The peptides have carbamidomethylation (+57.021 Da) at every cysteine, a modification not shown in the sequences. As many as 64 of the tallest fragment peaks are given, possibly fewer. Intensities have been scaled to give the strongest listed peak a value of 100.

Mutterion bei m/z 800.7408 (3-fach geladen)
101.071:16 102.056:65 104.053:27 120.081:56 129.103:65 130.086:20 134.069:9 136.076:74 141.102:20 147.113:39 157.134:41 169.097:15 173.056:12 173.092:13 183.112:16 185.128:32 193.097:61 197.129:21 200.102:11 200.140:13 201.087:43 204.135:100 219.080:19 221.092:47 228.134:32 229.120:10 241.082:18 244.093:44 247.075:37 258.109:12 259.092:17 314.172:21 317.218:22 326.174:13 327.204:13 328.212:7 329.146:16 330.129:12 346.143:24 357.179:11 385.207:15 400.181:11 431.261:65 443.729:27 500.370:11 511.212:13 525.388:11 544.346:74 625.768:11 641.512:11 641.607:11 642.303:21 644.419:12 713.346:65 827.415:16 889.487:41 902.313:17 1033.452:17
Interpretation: LAEAEQAIADGAEEIDMVINIGK (confidence 99%)
Mods: none; Precursor mass error: +4.8 ppm; Share of listed intensity explained: 55%; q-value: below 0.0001; Protein: Deoxyribose-phosphate aldolase (deoC, A0A0B7GYM3); Order taken from the database: L1-A2, E5-Q6, I8-I15, D16-V18
Fragment ions: y(1) 147.113 | y(2) 204.135 | y(3) 317.218 | y(4) 431.261 | y(5) 544.346 | y(8) 889.487 | b(2) 185.128 | b(3) 314.172 | b(4) 385.207 | b(6) 642.303 | b(7) 713.346 | y(1)-H2O 129.103 | y(1)-NH3 130.086 | a(2) 157.134 | internal-ADG 244.093 | internal-GAE 258.109 | internal-VIN 327.204 | internal-AEQ 329.146 | internal-EAE 330.129 | internal-DMV 346.143 | internal-IADG 357.179 | internal-AEQA 400.181 | imm(Q) 101.071 | imm(E) 102.056 | imm(M) 104.053

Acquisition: Sample details: material: cell pellet. The protein sample was treated with trypsin for digestion. Mass spectrometer used: Q Exactive.